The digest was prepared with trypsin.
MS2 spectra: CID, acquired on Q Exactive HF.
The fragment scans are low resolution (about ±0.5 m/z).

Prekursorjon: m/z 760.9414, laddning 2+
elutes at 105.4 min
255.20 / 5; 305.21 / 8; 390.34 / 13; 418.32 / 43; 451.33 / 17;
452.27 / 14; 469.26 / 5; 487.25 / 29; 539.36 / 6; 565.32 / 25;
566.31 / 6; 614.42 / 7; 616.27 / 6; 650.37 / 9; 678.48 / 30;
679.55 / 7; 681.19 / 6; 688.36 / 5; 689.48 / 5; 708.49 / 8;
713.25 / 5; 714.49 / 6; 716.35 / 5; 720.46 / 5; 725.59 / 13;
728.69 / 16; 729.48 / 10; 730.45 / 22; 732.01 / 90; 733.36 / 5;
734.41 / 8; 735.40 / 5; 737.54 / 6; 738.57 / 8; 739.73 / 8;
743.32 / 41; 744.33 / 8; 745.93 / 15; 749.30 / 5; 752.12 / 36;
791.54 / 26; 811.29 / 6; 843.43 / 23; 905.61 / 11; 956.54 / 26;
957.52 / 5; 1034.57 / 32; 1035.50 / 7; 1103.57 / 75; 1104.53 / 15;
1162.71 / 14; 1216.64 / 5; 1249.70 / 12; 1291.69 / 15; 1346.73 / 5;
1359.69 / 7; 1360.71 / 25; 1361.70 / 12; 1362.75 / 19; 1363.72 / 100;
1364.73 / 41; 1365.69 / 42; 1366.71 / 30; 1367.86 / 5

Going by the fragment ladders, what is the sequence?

The neutral mass is 1519.868 Da for the 2+ precursor at m/z 760.9414.

y-ion ladder, read starting at the C-terminus, from H2O plus a proton (19.018):
y? 487.25: +468.23 = a gap (residues unknown)
y? 616.27: +129.02 = E
y? 730.45: +114.18 = N
y? 843.43: +112.98 = L/I
y? 956.54: +113.11 = L/I
y? 1103.57: +147.03 = F
Beyond the last y ion, up to the whole peptide (MH+): 417.31 = L/I with the terminal +304.21

The b ions, taken from the N-terminus, build up from a proton (1.007):
b1 418.32: +417.31 = L/I with the terminal +304.21
b2 565.32: +147.00 = F
b3 678.48: +113.16 = L/I
b4 791.54: +113.06 = L/I
b5 905.61: +114.07 = N
b6 1034.57: +128.96 = E
b7 1162.71: +128.14 = Q
b8 1249.70: +86.99 = S
b9 1346.73: +97.03 = P
Going from the last b ion to the whole peptide (MH+ minus water): 156.13 = R

Peptide matched to the spectrum: (+304.21)-LFLINEQSPR, computed mass 1519.868 Da. The masses do not tell L from I, so that choice is not read from the ladders.

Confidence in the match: firm, 99%
Peak assignments:
- y4, 487.25
- y5 +E, 616.27
- y6 +N, 730.45
- y7 +I, 843.43
- y8 +L, 956.54
- y9 +F, 1103.57
- b1 +(+304.21)-L, 418.32
- b2 +F, 565.32
- b3 +L, 678.48
- b4 +I, 791.54
- b5 +N, 905.61
- b6 +E, 1034.57
- b7 +Q, 1162.71
- b8 +S, 1249.70
- b9 +P, 1346.73
- y2-NH3, 255.20
- y4-H2O, 469.26
- y6-NH3, 713.25
- a1, 390.34
- a3, 650.37
- prec-H2O^2+, 752.12
- b2 isotope, 566.31
- b3 isotope, 679.55
- y8 isotope, 957.52
- b6 isotope, 1035.50
- y9 isotope, 1104.53